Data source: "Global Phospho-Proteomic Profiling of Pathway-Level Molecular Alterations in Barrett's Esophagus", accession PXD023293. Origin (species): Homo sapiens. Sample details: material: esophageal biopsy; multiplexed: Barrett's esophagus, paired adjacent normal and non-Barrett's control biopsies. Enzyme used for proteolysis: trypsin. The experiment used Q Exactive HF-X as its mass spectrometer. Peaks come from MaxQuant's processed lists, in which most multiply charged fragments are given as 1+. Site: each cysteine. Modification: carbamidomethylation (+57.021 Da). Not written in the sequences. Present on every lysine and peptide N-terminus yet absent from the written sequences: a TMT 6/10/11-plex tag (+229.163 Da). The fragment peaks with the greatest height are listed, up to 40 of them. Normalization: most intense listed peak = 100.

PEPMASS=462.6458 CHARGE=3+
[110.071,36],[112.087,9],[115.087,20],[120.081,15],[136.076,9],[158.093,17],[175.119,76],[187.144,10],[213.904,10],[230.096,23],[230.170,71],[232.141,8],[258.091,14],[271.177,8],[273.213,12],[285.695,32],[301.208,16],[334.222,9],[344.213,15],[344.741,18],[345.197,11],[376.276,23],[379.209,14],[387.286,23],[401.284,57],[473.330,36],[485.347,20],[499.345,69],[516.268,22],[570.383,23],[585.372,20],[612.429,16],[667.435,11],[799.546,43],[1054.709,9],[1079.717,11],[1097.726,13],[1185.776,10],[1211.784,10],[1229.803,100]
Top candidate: TKLPVTLR
Certainty: very likely, 95%
Theoretical neutral mass: 1384.9172 Da
Matched intensity: 36%
Backbone bonds with an ion: 4 of 7
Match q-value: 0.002
Protein match: Conserved oligomeric Golgi complex subunit 3 (COG3, Q96JB2)
Location: 759-766
Stretches of unproven order: T1-K2, P4-V5, T6-L7
Assignments:
112.087 → imm. R-NH3
158.093 → y1-NH3
175.119 → y1
230.170 → whole tag
271.177 → y2-NH3
344.741 → b2^2+
401.284 → b3^2+
499.345 → b5^2+
585.372 → y5